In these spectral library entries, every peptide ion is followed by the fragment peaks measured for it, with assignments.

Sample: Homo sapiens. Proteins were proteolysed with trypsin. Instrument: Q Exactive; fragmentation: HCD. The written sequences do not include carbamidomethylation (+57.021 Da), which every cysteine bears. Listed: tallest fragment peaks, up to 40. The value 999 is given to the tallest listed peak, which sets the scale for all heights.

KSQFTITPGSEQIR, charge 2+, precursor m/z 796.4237
129.1020; 703
147.1125; 81
175.1186; 418 <y1>
288.2029; 92 <y2>
304.1609; 81
553.3187; 999
591.2778; 161
622.3305; 111
662.3120; 78
667.7026; 153
668.0352; 312
668.3716; 178
732.4372; 81
735.3875; 214
736.4113; 100
764.4038; 285
778.4355; 101
779.4147; 317
786.4075; 457 <y7>
787.9061; 93 <precursor-NH3^2>
873.4550; 145
875.4442; 133
887.4542; 278 <y8>
947.4854; 102
974.5099; 101
1000.5350; 129 <y9>
1002.5321; 81
1060.5742; 80
1089.5453; 112
1101.5863; 216 <y10>
1141.5613; 81
1181.5599; 90
1182.5613; 103
1189.6125; 104
1229.5990; 119
1248.6578; 170 <y11>
1300.6371; 190
1364.6320; 93
1365.6285; 112
1463.7429; 119 <y13>
Probability: 99%